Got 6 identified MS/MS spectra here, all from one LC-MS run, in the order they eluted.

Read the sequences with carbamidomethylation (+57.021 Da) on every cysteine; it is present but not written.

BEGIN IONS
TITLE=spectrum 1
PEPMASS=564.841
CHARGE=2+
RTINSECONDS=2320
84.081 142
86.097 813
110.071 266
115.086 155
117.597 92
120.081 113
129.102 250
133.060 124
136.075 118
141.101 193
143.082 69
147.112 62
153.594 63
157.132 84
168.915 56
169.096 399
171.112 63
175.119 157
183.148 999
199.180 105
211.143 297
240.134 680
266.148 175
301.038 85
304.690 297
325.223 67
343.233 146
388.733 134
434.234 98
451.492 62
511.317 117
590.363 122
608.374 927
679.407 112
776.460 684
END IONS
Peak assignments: K-NH3 immonium = 84.081 | L/I immonium = 86.097 | a2 = 115.086 | y1-H2O = 129.102 | int(AP-CO) = 141.101 | b2 = 143.082 | y1 = 147.112 | int(AP) = 169.096 | int(PI-CO) = 183.148 | int(PI) = 211.143 | b3 = 240.134 | int(PAP) = 266.148 | y6++ = 304.690 | y3-H2O = 325.223 | y3 = 343.233 | y8++ = 388.733 | int(PAPPA) = 434.234 | y5 = 511.317 | y6 = 608.374 | y7 = 679.407 | y8 = 776.460
Best candidate: AAPIPAPPAPVK
Chance of being right: 0.99
Other possibilities: -
Modifications: none | Bonds covered: 8 of 11 | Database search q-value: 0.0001 | Measured neutral mass: 1127.667 Da

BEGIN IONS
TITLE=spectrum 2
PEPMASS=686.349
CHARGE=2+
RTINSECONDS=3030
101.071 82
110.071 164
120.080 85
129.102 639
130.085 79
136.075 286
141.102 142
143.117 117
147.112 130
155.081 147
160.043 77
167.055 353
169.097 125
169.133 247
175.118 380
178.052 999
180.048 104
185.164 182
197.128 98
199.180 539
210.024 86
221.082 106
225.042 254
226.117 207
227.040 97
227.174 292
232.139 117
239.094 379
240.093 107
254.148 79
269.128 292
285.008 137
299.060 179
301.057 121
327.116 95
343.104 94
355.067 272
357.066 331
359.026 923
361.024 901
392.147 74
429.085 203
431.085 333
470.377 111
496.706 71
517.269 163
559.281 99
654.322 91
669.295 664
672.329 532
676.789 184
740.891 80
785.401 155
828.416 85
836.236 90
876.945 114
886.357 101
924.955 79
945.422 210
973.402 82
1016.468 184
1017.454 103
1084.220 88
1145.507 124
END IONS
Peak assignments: y1 = 175.118 | a2 = 199.180 | b2 = 227.174 | y6-H2O = 654.322 | y6 = 672.329 | y7 = 785.401 | y8 = 945.422 | y9 = 1016.468 | y10 = 1145.507
Best candidate: LLEACLPAAEER
Chance of being right: 0.90
Other possibilities: -
Modifications: only the fixed ones | Bonds covered: 6 of 11 | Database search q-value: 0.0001 | Measured neutral mass: 1370.683 Da

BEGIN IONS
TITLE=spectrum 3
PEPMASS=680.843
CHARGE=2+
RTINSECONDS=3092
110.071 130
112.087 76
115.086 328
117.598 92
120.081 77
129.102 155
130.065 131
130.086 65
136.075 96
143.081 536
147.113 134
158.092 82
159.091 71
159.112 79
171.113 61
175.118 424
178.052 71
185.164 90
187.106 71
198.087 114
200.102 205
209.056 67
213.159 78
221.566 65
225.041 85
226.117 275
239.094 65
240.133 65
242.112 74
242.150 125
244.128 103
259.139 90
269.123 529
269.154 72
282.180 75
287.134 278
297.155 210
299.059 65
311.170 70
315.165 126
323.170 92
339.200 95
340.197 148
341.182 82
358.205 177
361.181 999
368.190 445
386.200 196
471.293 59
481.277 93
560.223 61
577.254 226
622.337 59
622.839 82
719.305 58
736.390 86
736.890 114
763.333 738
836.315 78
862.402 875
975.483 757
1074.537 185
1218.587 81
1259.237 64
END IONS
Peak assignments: R-NH3 immonium = 112.087 | a2 = 115.086 | b2 = 143.081 | y1-NH3 = 158.092 | W immonium = 159.091 | int(SV-CO) = 159.112 | y1 = 175.118 | int(VI-CO) = 185.164 | int(SV) = 187.106 | b3 = 200.102 | int(VI) = 213.159 | int(GSV-H2O) = 226.117 | int(GSV) = 244.128 | a4 = 259.139 | b4-H2O = 269.123 | b4 = 287.134 | int(AGSV) = 315.165 | a5 = 358.205 | y3 = 361.181 | b5-H2O = 368.190 | b5 = 386.200 | b6-H2O = 481.277 | y5-NH3 = 560.223 | y5 = 577.254 | y6 = 763.333 | y7 = 862.402 | y8 = 975.483
Best candidate: AAGSVIVWTDGER
Chance of being right: 0.99
Other possibilities: -
Modifications: none | Bonds covered: 9 of 12 | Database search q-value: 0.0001 | Measured neutral mass: 1359.671 Da

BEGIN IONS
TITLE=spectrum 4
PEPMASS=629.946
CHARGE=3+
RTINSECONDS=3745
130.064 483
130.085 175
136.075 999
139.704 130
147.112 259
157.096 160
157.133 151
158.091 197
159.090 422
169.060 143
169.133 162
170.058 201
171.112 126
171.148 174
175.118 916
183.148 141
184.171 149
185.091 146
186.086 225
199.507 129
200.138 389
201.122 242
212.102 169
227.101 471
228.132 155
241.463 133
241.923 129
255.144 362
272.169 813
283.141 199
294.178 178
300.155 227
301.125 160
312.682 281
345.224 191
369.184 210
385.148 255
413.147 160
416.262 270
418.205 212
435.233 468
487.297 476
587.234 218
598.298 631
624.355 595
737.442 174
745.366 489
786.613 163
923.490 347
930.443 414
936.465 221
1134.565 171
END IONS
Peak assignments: Y immonium = 136.075 | int(PS-CO) = 157.096 | y1-NH3 = 158.091 | W immonium = 159.090 | y1 = 175.118 | int(PS) = 185.091 | int(GQ) = 186.086 | int(EP) = 227.101 | y2-NH3 = 255.144 | y2 = 272.169 | b3 = 301.125 | y3-NH3 = 418.205 | y3 = 435.233 | y4 = 598.298 | y5 = 745.366 | y7 = 930.443
Best candidate: WGGEPSSQEGQFYYPR
Chance of being right: 0.90
Other possibilities: -
Modifications: none | Bonds covered: 7 of 15 | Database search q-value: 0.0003 | Measured neutral mass: 1886.816 Da
Probable co-eluting peptide: RPDLLQAEQTLHAAVAR, 3+, precursor 630.35. Ions: y3 = 345.224 | b3 = 369.184 | y4 = 416.262 | y5 = 487.297 | y6 = 624.355 | y7 = 737.442 | b8 = 923.490

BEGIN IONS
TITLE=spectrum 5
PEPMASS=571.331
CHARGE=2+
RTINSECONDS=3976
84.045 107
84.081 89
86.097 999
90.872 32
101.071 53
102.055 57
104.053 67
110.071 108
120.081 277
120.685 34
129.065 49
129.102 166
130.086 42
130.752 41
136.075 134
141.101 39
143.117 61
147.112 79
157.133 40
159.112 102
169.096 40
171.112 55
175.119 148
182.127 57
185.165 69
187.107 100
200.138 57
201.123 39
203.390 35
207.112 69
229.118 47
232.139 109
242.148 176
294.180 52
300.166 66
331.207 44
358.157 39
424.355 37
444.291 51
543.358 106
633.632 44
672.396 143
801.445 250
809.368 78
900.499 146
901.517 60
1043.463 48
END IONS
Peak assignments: E-H2O immonium = 84.045 | L/I immonium = 86.097 | a2 = 101.071 | E immonium = 102.055 | b2 = 129.065 | int(GI-CO) = 143.117 | int(GI) = 171.112 | y1 = 175.119 | int(VE-CO) = 201.123 | int(VE) = 229.118 | y2 = 232.139 | b3 = 242.148 | y3 = 331.207 | int(VEE) = 358.157 | y4 = 444.291 | y5 = 543.358 | y6 = 672.396 | y7 = 801.445 | y8 = 900.499
Best candidate: AGIVEEVLVGR
Chance of being right: 0.99
Other possibilities: -
Modifications: none | Bonds covered: 9 of 10 | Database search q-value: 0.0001 | Measured neutral mass: 1140.647 Da

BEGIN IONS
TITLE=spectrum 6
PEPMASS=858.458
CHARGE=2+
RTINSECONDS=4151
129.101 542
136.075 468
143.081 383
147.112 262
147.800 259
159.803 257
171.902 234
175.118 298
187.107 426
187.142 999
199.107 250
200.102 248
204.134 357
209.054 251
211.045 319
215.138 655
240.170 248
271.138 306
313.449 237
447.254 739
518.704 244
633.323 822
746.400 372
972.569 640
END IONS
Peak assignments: y1-H2O = 129.101 | b2 = 143.081 | y1 = 147.112 | y2-NH3 = 187.107 | int(AQ) = 200.102 | y2 = 204.134 | b3 = 271.138 | y5 = 447.254 | y7 = 633.323 | y8 = 746.400 | y10 = 972.569
Best candidate: AAQSDATVLLLGESGVGK
Chance of being right: 0.90
Other possibilities: -
Modifications: none | Bonds covered: 8 of 17 | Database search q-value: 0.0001 | Measured neutral mass: 1714.901 Da

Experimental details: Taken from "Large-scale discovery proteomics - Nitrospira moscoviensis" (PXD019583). Sample organism: Nitrospira moscoviensis. Conditions of this sample: run type: fraction series; strain: M-1; genome: NZ_CP011801.1; material: cells; medium: NOB mineral salts medium with nitrite; setting: membrane bioreactor, steady state; extract: soluble protein fraction, high pH reversed-phase fractionated; fraction: high pH fraction 4. Digestion of the proteins employed trypsin. MS used: Q Exactive.